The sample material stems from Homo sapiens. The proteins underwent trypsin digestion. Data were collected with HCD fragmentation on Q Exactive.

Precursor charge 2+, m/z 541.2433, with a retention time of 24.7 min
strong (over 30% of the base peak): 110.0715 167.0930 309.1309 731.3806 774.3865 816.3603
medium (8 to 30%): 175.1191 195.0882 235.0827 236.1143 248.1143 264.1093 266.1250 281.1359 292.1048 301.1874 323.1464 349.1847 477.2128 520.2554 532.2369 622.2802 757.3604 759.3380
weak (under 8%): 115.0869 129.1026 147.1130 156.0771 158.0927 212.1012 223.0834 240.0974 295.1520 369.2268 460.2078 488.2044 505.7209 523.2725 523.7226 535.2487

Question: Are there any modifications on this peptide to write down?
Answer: None.

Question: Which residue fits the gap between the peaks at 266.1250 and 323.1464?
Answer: Taking the difference yields 57.0214, in agreement with glycine (G), residue mass 57.0215.

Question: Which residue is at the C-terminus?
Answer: It is arginine (R).

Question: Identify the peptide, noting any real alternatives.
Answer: AGHGHSADSSR
Chance of being right: 99%
Lower-ranked matches: none found

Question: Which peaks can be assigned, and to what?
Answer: 175.12 is y1 | 349.18 is y3 | 535.25 is y5 | 622.28 is y6 | 759.34 is y7 | 816.36 is y8 | 477.21 is y9²⁺ | 505.72 is y10²⁺ | 266.13 is b3 | 323.15 is b4 | 460.21 is b5 | 158.09 is y1-NH3 | 248.11 is b3-H2O | 295.15 is a4 | 532.24 is parent-H2O²⁺ | 110.07 is imm. H

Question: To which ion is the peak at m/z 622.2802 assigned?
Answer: Assignment for m/z 622.2802: y6, i.e. the last 6 residues (SADSSR), charge 1+.

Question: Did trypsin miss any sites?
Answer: Missed cleavages: none.